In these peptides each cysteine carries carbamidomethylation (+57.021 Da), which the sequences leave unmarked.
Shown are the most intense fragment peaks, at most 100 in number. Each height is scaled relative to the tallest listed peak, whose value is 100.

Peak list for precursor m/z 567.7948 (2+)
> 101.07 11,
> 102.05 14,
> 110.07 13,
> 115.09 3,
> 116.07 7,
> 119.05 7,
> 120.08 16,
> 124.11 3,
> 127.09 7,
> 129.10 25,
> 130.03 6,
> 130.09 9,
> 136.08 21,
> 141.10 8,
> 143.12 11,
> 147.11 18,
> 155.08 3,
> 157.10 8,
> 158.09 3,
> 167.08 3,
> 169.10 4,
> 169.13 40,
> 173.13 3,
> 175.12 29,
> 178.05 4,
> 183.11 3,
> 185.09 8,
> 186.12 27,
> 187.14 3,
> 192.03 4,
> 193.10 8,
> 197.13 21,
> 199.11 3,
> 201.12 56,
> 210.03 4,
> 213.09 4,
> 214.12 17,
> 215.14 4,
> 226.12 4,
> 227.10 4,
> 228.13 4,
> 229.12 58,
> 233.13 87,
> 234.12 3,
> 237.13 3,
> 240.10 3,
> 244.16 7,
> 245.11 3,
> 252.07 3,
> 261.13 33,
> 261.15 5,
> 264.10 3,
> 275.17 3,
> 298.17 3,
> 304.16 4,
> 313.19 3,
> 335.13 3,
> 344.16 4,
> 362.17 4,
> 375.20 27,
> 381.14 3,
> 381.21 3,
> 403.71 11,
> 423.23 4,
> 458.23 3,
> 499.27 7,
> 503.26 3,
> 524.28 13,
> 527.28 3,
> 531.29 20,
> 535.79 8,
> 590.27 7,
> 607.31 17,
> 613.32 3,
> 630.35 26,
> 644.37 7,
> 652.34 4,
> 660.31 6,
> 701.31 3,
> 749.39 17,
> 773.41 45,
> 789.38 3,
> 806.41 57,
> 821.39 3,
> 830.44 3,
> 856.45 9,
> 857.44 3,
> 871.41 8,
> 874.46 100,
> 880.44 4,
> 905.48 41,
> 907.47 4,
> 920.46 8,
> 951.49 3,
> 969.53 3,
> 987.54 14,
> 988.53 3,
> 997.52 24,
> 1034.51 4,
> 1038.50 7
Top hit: M[Oxidation]LTE[Methyl]VNIER - 90%
PTMs: oxidation on M1 and methylation on E4
Elemental formula: C47H83N13O17S
Calculated mass: 1133.5751 Da
Mass error: -0.0 ppm
Matched intensity: 35%
Bonds covered: 7 of 8
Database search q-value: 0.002
Observed mass: 1133.575 Da
Stretches of unproven order: N6-I7
Fragment annotation: 175.12: y1 | 304.16: y2 | 531.29: y4 | 630.35: y5 | 773.41: y6 | 874.46: y7 | 987.54: y8 | 261.13: b2 | 362.17: b3 | 158.09: y1-NH3 | 856.45: y7-H2O | 857.44: y7-NH3 | 969.53: y8-H2O | 197.13: b2-CH4SO | 298.17: b3-CH4SO | 344.16: b3-H2O | 701.31: b6-NH3 | 233.13: a2 | 535.79: precursor-CH4SO++ | 102.05: imm(E)

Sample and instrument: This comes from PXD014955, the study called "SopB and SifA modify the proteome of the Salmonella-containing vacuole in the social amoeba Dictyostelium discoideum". The study's record names Dictyostelium discoideum and Salmonella enterica subsp. enterica serovar Typhimurium str. 14028S. Recorded for this sample: fraction: gel slice 2. The protein sample was treated with trypsin for digestion. The peptide ions were fragmented by HCD; the mass spectrometer was Q Exactive.